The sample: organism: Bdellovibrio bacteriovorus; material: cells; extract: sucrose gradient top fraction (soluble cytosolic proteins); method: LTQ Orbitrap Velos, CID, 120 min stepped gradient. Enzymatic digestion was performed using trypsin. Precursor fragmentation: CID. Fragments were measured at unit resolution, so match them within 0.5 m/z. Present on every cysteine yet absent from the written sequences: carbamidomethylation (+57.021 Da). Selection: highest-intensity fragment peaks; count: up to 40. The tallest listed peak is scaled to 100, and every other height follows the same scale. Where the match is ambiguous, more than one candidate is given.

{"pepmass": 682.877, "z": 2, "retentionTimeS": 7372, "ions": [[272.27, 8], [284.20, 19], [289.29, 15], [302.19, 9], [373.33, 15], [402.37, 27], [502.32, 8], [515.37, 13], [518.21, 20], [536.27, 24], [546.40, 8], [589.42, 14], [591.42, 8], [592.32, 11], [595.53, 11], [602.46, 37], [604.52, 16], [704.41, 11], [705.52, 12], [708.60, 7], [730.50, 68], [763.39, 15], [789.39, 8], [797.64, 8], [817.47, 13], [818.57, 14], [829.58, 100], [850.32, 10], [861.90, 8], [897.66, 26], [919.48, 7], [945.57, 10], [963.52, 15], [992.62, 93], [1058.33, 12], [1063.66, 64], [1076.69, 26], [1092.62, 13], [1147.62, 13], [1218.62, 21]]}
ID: DSVAYVQSLLAAK
Certainty: almost certain, 99%
Formula: C61H101N15O20
Theoretical neutral mass: 1363.7347 Da
Intensity explained: 74%
Backbone bonds with an ion: 10 of 12
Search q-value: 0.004
Protein match: Thiol:disulfide interchange protein tlpA (resA, Q6MJ38)
Location: 182-194
Identified fragments:
m/z 289.29: y3
m/z 402.37: y4
m/z 515.37: y5
m/z 602.46: y6
m/z 730.50: y7
m/z 829.58: y8
m/z 992.62: y9
m/z 1063.66: y10
m/z 302.19: b3
m/z 373.33: b4
m/z 536.27: b5
m/z 763.39: b7
m/z 850.32: b8
m/z 963.52: b9
m/z 1076.69: b10
m/z 1147.62: b11
m/z 1218.62: b12
m/z 272.27: y3-17
m/z 284.20: b3-18
m/z 518.21: b5-18
m/z 945.57: b9-18